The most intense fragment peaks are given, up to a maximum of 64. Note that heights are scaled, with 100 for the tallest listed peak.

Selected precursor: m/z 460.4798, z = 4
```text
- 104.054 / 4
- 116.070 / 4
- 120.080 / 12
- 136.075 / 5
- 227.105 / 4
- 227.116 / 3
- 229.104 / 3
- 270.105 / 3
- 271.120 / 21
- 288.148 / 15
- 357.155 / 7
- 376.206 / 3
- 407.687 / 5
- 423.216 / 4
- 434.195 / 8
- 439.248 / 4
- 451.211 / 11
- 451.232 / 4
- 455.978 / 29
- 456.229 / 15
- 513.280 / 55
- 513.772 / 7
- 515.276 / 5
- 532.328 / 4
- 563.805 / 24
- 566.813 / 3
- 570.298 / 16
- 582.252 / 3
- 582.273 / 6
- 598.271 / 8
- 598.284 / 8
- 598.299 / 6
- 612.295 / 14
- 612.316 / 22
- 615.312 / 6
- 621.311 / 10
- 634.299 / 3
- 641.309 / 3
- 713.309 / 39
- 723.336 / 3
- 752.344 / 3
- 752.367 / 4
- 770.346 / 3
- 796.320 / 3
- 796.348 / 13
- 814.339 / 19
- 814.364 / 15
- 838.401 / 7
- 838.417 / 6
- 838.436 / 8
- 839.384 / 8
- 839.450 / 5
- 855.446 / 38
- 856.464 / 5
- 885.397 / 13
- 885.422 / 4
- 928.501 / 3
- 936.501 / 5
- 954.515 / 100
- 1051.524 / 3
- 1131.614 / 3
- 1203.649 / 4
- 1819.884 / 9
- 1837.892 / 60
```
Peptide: MRYFDTAVSRPGRGEP 0.99
Modifications: none
Precursor mass error: +0.4 ppm
Cleavages seen: 9 of 15
Protein's organism: Homo sapiens
Observed mass: 1837.890 Da
Residues whose order the peaks leave open: M1-R2, S9-R10, P11-E15
Labelled peaks:
M immonium: 104.054
y1: 116.070
F immonium: 120.080
Y immonium: 136.075
y2-H2O: 227.105
b2-NH3: 271.120
b2: 288.148
b5++: 357.155
y11+++: 376.206
b6++: 407.687
a3: 423.216
b7-H2O++: 434.195
b3: 451.211
parent-H2O++++: 455.978
parent-NH3++++: 456.229
y10++: 513.280
y11++: 563.805
internal RYFD: 582.273
b4: 598.284
y6: 612.316
y12++: 621.311
b5: 713.309
b6-H2O: 796.348
b6: 814.364
y8-NH3: 838.417
y8: 855.446
b7: 885.397
y9-H2O: 936.501
y9: 954.515

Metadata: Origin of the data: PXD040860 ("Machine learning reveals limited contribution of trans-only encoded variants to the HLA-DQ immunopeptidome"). The sample originates from Homo sapiens. Experimental condition: run type: fraction series; strain: IHW09052; material: HLA-homozygous B lymphoblastoid cells; medium: RPMI with 15% fetal bovine serum and sodium pyruvate; extract: HLA-DQ-bound peptides (SPVL3 antibody affinity eluate); fraction: RP-HPLC fraction 19. No enzymatic digestion preceded the measurement of these peptides. Recorded on TripleTOF 5600.